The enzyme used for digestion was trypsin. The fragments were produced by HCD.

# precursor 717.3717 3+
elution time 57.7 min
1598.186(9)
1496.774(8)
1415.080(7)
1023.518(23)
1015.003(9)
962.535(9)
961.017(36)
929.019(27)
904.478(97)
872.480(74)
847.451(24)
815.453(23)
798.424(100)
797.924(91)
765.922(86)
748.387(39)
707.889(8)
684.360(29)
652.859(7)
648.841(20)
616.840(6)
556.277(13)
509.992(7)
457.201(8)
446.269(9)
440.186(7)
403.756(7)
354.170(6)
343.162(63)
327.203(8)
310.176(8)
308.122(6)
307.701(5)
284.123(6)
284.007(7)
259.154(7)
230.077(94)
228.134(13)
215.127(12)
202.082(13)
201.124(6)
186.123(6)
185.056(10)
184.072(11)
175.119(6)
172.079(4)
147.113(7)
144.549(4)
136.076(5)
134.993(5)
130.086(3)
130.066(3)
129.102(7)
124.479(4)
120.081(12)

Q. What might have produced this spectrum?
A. NDINVVQAFEM[Oxidation]LASRALSR - 0.99

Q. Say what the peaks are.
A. 120.081 imm F, 175.119 y1, 201.124 internal LS, 202.082 a2, 215.127 y4-NH3++, 228.134 internal IN, 230.077 b2, 327.203 internal INV, 343.162 b3, 446.269 y4, 457.201 b4, 556.277 b5, 616.840 y11-CH4SO++, 648.841 y11++, 684.360 y12++, 748.387 y13++, 765.922 y14-CH4SO++, 797.924 y14++, 798.424 y14++ 13C, 815.453 y15-CH4SO++, 847.451 y15++, 872.480 y16-CH4SO++, 904.478 y16++, 929.019 y17-CH4SO++, 961.017 y17++

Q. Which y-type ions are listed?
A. y1, y4, y11, y12, y13, y14, y15, y16 and y17.

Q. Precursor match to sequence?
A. Error -0.8 ppm vs. calculated m/z 717.3723.

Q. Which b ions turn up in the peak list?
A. b2, b3, b4 and b5.

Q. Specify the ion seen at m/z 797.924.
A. The ion at m/z 797.924 is y14++, corresponding to the last 14 residues (VQAFEMLASRALSR), charge 2+.